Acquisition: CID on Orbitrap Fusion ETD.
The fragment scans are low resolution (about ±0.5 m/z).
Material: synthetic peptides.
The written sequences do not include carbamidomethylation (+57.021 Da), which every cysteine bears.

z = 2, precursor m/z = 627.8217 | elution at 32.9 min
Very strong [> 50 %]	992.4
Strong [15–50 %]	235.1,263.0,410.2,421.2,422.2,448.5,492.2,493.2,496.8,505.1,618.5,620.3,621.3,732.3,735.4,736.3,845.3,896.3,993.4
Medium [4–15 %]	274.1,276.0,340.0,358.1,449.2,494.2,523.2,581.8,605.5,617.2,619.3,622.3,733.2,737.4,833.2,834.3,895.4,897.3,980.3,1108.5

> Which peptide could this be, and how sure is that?
YVFIDENVQK (prob. 99%)

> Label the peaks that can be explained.
235.1 a2, 263.0 b2, 410.2 b3, 496.8 y8(2+), 523.2 b4, 617.2 y5, 618.5 p-18(2+), 620.3 b5-18, 732.3 y6, 733.2 y6 iso1, 845.3 y7, 980.3 b8, 992.4 y8, 993.4 y8 iso1, 1108.5 b9

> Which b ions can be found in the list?
b2, b3, b4, b8 and b9.

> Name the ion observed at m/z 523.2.
m/z 523.2, ion b4, the first 4 residues (YVFI), charge 1+.

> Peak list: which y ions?
y5, y6, y7 and y8.